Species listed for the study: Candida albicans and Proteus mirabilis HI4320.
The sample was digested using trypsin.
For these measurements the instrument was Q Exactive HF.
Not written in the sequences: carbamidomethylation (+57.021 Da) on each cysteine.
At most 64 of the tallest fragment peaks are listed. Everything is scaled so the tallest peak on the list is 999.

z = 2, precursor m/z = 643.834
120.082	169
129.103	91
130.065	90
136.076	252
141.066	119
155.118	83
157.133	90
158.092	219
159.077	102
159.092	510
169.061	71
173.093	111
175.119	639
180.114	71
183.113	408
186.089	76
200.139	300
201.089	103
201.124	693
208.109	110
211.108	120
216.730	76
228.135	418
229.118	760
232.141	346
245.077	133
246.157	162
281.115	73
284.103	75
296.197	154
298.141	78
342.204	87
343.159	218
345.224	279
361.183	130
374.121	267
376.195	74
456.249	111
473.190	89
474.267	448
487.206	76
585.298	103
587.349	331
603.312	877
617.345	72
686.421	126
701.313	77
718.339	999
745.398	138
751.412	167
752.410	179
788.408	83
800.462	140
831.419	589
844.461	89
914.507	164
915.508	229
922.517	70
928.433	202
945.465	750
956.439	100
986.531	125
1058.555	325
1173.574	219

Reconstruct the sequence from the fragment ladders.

Since the precursor at m/z 643.834 has charge 2+, its neutral mass is 1285.653 Da.

Starting from water plus a proton (19.018), the y series reads from the C-terminus:
y1 175.119: +156.101 = R
y2 246.157: +71.038 = A
y3 345.224: +99.067 = V
y4 474.267: +129.043 = E
y5 603.312: +129.045 = E
y6 718.339: +115.027 = D
y7 831.419: +113.080 = L/I
y8 945.465: +114.046 = N
y9 1058.555: +113.090 = L/I
y10 1173.574: +115.019 = D
Step from the last y ion to MH+: 113.09 = L/I

b-ion ladder, read starting at the N-terminus, from a single proton (1.007):
b2 229.118: +228.111 = a mass that would fit D + L/I, or E + V, or M + P
b3 342.204: +113.086 = L/I
b4 456.249: +114.045 = N

With a calculated mass of 1285.651 Da, IDINIDEEVAR is the matched peptide. Caveat: nothing in these steps tells L from I.

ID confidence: 0.99
Marked peaks:
mz,ion
718.339,y6
603.312,y5
229.118,b2
945.465,y8
201.124,a2
175.119,y1
831.419,y7
474.267,y4
228.135,int. IN
1058.555,y9
200.139,int. IN-CO
345.224,y3
374.121,int. DEE
158.092,y1-NH3
1173.574,y10
343.159,int. DIN
928.433,y8-NH3
246.157,y2
245.077,int. DE
211.108,b2-H2O
456.249,b4
585.298,y5-H2O
473.190,int. DEEV
342.204,b3
701.313,y6-NH3
487.206,int. IDEE